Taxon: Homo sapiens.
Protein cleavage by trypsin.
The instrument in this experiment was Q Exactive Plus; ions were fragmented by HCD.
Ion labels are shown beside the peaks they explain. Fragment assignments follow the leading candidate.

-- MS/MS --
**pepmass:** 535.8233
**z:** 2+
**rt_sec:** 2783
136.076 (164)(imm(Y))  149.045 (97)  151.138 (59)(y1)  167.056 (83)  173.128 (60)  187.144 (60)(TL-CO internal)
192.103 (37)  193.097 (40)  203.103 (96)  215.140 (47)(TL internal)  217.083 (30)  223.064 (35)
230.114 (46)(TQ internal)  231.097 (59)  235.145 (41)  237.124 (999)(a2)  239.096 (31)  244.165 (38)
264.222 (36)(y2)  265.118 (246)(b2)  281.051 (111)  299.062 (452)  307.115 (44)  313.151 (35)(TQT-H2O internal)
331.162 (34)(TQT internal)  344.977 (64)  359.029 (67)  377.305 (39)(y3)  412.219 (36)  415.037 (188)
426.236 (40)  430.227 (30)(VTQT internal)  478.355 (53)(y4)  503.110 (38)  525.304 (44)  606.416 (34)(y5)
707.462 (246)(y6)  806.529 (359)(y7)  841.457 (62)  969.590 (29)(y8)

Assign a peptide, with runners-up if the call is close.
TYVTQTLLK(+4), very strong

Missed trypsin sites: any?
None present.

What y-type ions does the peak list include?
y1, y2, y3, y4, y5, y6, y7 and y8.

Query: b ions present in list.
b2.